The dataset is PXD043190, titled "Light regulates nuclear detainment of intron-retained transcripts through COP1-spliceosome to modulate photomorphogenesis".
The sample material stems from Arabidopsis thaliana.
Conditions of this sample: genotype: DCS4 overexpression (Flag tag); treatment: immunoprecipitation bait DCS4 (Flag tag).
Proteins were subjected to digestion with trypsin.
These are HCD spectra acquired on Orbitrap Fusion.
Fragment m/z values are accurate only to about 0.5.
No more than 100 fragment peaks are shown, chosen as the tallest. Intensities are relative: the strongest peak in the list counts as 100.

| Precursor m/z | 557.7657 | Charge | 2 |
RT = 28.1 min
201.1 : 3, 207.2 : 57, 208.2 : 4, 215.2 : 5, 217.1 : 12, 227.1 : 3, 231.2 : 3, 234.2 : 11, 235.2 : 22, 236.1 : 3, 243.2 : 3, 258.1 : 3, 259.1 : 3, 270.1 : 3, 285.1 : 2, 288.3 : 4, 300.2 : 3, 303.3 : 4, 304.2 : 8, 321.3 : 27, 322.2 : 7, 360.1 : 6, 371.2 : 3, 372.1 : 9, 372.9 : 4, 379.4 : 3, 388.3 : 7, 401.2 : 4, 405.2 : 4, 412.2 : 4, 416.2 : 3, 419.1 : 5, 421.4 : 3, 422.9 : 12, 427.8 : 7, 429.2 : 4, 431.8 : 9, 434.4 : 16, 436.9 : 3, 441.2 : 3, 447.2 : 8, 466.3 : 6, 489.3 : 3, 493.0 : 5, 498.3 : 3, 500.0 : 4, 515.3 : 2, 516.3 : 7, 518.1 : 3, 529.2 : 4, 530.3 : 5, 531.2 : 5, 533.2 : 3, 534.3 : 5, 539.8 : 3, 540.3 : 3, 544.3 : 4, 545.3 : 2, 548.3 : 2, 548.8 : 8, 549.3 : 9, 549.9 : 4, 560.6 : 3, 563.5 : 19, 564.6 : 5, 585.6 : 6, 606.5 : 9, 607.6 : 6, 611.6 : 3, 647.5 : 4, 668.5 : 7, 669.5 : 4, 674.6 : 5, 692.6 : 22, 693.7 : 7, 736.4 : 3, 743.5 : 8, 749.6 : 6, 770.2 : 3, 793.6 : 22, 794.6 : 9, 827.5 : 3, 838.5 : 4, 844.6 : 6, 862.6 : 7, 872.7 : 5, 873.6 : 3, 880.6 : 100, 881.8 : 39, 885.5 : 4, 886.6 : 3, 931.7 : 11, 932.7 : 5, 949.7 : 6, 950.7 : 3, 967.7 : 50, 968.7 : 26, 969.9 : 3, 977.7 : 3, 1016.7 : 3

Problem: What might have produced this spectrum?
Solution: FSSTEEISSK (0.99)

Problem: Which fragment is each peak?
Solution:
207.2 a2
217.1 b2-H2O or y2-NH3
234.2 y2
235.2 b2
321.3 y3
434.4 y4
548.8 precursor-H2O++
563.5 y5
564.6 y5 M+1
692.6 y6
693.7 y6 M+1
793.6 y7
862.6 y8-H2O
880.6 y8
881.8 y8 M+1
967.7 y9

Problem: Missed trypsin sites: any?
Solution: Missed sites: 0.

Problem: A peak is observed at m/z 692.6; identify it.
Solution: m/z 692.6 represents y6, namely the last 6 residues (EEISSK), charge 1+.

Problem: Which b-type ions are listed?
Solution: b2.

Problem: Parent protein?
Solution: ATP-dependent RNA helicase DEAH11, chloroplastic (At4g01020, P0CE10), residues 387 to 396 (shared; other genes: 6).